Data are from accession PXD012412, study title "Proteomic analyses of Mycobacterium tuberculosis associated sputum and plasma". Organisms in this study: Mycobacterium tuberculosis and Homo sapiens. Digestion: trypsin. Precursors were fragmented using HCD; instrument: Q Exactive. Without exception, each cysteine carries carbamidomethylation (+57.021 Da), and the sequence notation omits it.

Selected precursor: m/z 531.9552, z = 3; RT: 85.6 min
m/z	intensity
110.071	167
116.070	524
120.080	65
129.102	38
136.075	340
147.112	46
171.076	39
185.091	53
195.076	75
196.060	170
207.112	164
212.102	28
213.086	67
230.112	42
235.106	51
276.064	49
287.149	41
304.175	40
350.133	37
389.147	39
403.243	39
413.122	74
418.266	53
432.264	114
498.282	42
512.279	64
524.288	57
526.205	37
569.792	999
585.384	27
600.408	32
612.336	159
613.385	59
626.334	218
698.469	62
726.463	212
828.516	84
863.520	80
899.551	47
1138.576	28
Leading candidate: FRVPLLHCDLINP
Certainty: 99%
Molecular formula: C73H116N20O18S; Cleavages seen: 10 of 12; Protein's organism: Homo sapiens
Matched peaks:
m/z 110.071: immonium H
m/z 116.070: y1
m/z 120.080: immonium F
m/z 212.102: y2-18
m/z 213.086: y2-17
m/z 230.112: y2
m/z 276.064: int CD
m/z 287.149: b2-17
m/z 304.175: b2
m/z 389.147: int CDL
m/z 403.243: b3
m/z 413.122: int HCD
m/z 432.264: b7(2+)
m/z 512.279: b8(2+)
m/z 526.205: int LHCD
m/z 569.792: b9(2+)
m/z 585.384: a5
m/z 613.385: b5
m/z 626.334: b10(2+)
m/z 698.469: a6
m/z 726.463: b6
m/z 863.520: b7
m/z 1138.576: b9